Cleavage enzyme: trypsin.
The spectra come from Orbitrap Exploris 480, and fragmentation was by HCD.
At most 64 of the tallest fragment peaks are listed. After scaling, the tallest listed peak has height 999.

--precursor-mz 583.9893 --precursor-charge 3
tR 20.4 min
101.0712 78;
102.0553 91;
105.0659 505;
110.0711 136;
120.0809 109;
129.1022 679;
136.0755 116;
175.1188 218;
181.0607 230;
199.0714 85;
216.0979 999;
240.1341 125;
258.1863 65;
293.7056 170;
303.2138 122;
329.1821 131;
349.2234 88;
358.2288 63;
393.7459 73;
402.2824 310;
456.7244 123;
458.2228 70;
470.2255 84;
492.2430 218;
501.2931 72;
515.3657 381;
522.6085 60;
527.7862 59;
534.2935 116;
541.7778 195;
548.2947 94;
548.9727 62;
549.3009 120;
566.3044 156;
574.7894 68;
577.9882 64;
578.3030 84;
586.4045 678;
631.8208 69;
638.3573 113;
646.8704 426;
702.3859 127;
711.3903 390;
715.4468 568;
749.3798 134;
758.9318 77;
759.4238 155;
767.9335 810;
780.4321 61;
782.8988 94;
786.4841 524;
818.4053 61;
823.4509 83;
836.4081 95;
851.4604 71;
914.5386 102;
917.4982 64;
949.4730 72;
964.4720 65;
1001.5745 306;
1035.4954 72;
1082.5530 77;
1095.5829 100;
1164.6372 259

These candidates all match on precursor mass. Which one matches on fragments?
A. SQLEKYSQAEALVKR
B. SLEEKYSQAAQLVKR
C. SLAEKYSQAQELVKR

A, namely SQLEKYSQAEALVKR.

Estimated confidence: 99%
Ion assignments:
| m/z | ion |
|---|---|
| 175.1188 | y1 |
| 303.2138 | y2 |
| 402.2824 | y3 |
| 515.3657 | y4 |
| 258.1863 | y4++ |
| 586.4045 | y5 |
| 293.7056 | y5++ |
| 715.4468 | y6 |
| 358.2288 | y6++ |
| 786.4841 | y7 |
| 393.7459 | y7++ |
| 914.5386 | y8 |
| 1001.5745 | y9 |
| 501.2931 | y9++ |
| 1164.6372 | y10 |
| 646.8704 | y11++ |
| 711.3903 | y12++ |
| 767.9335 | y13++ |
| 216.0979 | b2 |
| 329.1821 | b3 |
| 458.2228 | b4 |
| 749.3798 | b6 |
| 836.4081 | b7 |
| 964.4720 | b8 |
| 349.2234 | y6-H2O++ |
| 638.3573 | y11-NH3++ |
| 702.3859 | y12-H2O++ |
| 758.9318 | y13-H2O++ |
| 759.4238 | y13-NH3++ |
| 823.4509 | y14-NH3++ |
| 199.0714 | b2-NH3 |
| 818.4053 | b7-H2O |
| 577.9882 | precursor-H2O+++ |
| 534.2935 | int(LEKY) |
| 101.0712 | imm. Q |
| 102.0553 | imm. E |
| 136.0755 | imm. Y |